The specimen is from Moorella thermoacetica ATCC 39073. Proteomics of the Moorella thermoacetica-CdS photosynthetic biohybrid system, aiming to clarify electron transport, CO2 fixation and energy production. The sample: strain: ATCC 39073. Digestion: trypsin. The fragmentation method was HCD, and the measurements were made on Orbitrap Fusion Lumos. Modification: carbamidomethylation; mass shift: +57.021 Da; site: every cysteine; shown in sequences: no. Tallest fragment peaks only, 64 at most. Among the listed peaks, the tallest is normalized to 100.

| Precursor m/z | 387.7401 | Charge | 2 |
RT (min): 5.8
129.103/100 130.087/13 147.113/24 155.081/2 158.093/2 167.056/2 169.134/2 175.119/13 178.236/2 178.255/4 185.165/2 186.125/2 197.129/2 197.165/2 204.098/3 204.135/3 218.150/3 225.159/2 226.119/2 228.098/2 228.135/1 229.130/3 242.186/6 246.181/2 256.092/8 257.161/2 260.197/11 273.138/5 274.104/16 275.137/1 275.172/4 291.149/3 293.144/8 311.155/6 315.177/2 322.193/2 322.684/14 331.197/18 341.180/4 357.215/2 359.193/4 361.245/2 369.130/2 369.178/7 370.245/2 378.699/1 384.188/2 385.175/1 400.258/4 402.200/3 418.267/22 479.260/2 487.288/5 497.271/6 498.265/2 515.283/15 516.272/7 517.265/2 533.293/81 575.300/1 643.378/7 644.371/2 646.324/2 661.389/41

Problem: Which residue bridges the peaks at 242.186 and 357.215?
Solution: Gap 115.029: asparagine (N) with deamidation, residue mass 115.027.

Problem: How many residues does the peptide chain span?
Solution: The peptide has 7 residues.

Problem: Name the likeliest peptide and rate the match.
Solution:
1) IKN(deam)GTIK - secure, 99%

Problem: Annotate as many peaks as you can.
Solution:
m/z 147.113: y_1
m/z 260.197: y_2
m/z 361.245: y_3
m/z 418.267: y_4
m/z 533.293: y_5
m/z 661.389: y_6
m/z 331.197: y_6^2
m/z 242.186: b_2
m/z 357.215: b_3
m/z 515.283: b_5
m/z 129.103: y_1-H2O
m/z 130.087: y_1-NH3
m/z 400.258: y_4-H2O
m/z 516.272: y_5-NH3
m/z 643.378: y_6-H2O
m/z 322.193: y_6-H2O^2
m/z 322.684: y_6-NH3^2
m/z 225.159: b_2-NH3
m/z 497.271: b_5-H2O
m/z 487.288: a_5
m/z 256.092: internal N(deam)GT-H2O
m/z 274.104: internal N(deam)GT
m/z 402.200: internal KN(deam)GT

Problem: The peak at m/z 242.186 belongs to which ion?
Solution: Ion b_2 is the peak at m/z 242.186: the first 2 residues (IK), charge 1+.

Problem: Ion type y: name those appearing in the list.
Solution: y1, y2, y3, y4, y5 and y6.